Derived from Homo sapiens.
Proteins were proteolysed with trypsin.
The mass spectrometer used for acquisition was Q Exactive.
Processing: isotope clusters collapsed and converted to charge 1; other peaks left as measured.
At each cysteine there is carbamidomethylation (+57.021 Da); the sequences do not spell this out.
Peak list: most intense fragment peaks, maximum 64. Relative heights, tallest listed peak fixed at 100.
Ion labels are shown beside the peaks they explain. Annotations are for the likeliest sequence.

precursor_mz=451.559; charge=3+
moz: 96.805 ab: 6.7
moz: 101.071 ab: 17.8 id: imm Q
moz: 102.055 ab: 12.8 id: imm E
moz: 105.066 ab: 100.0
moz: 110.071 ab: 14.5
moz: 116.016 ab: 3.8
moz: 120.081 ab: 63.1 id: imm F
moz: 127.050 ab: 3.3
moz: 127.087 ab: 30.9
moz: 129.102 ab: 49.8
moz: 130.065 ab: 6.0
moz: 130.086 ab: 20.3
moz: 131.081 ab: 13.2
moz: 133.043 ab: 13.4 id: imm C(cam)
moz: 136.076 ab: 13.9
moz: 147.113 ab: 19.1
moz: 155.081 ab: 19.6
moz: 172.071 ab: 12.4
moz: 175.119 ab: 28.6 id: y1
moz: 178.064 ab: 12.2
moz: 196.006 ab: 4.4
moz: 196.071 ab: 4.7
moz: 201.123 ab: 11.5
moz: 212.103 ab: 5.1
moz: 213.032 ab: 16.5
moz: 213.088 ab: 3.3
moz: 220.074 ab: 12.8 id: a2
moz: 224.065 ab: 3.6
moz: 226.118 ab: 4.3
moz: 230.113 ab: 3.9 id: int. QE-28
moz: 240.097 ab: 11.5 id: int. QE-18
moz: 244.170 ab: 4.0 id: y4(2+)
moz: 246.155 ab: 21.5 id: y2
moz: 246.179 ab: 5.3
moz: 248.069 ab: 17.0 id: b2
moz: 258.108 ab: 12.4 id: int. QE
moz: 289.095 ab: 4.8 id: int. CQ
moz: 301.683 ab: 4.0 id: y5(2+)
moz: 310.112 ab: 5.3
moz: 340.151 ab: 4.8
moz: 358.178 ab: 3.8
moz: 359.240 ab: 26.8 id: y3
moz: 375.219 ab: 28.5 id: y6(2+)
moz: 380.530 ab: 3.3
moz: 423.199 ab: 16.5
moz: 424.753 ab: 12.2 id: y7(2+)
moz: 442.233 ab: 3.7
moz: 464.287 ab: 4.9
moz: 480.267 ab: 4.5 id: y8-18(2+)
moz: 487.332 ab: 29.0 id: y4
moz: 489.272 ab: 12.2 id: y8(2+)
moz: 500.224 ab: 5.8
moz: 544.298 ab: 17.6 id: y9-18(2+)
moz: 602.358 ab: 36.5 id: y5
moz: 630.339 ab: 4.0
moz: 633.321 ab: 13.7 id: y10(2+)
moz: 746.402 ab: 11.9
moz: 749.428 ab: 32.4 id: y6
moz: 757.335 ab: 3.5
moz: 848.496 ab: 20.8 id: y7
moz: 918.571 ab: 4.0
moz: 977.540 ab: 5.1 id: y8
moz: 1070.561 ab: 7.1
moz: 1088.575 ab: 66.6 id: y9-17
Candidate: SCQEVFDKLAR [confident, 99%]
Chemical formula: C57H93N17O19S
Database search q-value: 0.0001
Protein: Beta-1,4-glucuronyltransferase 1 (B4GAT1, O43505)
Residues: 181-191
Neutral mass: 1351.655 Da
Residues whose order the peaks leave open: none